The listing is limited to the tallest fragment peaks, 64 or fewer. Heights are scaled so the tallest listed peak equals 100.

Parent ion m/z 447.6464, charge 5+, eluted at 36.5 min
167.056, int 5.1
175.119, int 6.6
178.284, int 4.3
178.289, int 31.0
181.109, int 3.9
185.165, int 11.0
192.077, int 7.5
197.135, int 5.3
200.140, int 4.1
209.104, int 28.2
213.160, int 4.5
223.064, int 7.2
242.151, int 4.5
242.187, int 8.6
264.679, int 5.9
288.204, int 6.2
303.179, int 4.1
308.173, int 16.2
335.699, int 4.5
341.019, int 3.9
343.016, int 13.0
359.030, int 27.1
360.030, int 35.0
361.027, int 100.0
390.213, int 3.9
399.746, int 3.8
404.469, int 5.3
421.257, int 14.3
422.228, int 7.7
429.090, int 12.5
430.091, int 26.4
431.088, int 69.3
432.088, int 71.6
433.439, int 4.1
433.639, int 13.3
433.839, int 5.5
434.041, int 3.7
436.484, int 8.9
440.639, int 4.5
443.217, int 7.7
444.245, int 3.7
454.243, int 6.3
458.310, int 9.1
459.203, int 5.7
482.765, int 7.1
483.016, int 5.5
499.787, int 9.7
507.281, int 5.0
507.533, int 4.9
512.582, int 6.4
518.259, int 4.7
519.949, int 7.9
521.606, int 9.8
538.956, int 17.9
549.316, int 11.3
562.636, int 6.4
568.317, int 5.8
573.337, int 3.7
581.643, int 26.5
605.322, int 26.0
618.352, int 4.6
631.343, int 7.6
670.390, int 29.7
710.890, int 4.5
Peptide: AHVIAGAGHWVHAEKPDAVLR
Assignment confidence: 99%
Alternatives: none
Modified residues: none
Formula: C101H156N32O26
Calculated monoisotopic mass: 2233.1869 Da
Precursor mass error: +3.9 ppm
Species: Escherichia coli
Ions assigned: 175.12 (y1) | 181.11 (a2) | 209.10 (b2) | 242.15 (internal-IAG) | 288.20 (y2) | 308.17 (b3) | 335.70 (y6++) | 399.75 (y7++) | 421.26 (b4) | 433.44 (y20^5) | 444.25 (prec-NH3^5) | 458.31 (y4) | 499.79 (y9++) | 519.95 (y13+++) | 538.96 (y14+++) | 549.32 (b6) | 562.64 (y15+++) | 568.32 (y10++) | 573.34 (y5) | 581.64 (y16+++) | 605.32 (y17+++) | 670.39 (y6) | 710.89 (y12++)

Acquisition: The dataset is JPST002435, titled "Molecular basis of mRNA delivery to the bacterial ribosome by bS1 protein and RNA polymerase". The sample comes from Escherichia coli. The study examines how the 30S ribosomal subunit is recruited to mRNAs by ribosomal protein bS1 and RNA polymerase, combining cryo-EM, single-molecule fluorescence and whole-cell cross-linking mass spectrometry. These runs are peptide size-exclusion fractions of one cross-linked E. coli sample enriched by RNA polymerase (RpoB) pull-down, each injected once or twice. Recorded for this sample: fraction: peptide SEC fraction 9. Proteolysis was carried out with trypsin. Instrument: Orbitrap Fusion Lumos; fragmentation: HCD.